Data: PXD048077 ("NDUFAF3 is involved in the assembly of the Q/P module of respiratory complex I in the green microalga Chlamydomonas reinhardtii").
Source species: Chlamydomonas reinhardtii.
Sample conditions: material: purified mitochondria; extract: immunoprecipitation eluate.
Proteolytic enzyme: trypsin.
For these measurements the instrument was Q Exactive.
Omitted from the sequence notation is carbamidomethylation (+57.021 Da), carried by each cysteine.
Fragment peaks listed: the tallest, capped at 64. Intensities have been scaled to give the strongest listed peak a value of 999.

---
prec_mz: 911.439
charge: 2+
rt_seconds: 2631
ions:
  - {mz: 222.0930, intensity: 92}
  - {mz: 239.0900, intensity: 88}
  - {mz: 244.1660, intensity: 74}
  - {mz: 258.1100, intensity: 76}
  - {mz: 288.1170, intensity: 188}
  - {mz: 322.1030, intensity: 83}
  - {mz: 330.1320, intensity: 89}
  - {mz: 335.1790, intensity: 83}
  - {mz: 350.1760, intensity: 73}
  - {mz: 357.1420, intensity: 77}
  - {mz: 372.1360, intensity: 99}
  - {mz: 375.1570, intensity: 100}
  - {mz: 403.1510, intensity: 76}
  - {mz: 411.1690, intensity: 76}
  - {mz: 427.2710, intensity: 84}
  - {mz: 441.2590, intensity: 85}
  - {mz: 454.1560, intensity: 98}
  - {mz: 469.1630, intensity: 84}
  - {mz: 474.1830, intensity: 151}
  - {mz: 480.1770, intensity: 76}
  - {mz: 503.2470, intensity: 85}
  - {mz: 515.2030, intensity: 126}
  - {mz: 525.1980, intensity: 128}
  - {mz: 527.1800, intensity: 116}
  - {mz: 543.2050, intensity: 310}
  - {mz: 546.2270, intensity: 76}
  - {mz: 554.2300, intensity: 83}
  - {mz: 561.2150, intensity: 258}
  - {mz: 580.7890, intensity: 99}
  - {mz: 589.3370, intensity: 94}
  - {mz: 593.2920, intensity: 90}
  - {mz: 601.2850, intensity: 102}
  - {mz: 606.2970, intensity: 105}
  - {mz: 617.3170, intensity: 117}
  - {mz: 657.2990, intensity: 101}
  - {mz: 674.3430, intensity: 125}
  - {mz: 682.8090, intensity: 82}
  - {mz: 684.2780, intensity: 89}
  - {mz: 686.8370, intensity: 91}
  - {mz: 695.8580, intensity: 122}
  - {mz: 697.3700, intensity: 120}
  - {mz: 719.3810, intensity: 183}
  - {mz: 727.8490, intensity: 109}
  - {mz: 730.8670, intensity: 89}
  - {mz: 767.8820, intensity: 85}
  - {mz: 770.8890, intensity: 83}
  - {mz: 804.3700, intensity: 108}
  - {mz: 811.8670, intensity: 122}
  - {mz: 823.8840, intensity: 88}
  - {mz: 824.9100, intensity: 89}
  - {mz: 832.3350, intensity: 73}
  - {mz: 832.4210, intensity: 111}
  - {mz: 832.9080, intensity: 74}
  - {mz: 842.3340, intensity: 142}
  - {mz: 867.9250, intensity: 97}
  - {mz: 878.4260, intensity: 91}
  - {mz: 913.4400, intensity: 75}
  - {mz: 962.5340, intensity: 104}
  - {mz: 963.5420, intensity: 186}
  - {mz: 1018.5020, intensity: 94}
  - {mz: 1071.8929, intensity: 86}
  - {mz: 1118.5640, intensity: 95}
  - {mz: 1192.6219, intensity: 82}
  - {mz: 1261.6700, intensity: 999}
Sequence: SAEGSEPAMPYIMLTPK - 0.99
Cleavages seen: 8 of 16; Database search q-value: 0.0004; Protein: Uncharacterized protein (CHLRE_11g467722v5, A8JEF8); Protein positions: 96-112; Organism: Chlamydomonas reinhardtii; Precursor neutral mass: 1820.863 Da; Stretches of unproven order: G4-S5, P7-M9, P10-I12, M13-T15, P16-K17
Peak labels:
244.1660,y2 +PK
589.3370,y5 +MLT
962.5340,y8 +PYI
1261.6700,y11 +PAM
695.8580,y12^2 +E
767.8820,y14^2 +GS
832.4210,y15^2 +E
867.9250,y16^2 +A
288.1170,b3 +SAE
561.2150,b6 +GSE
730.8670,y13-17^2
823.8840,y15-17^2
543.2050,b6-18
842.3340,b9-18
258.1100,int(AEG)
719.3810,int(PYIMLT)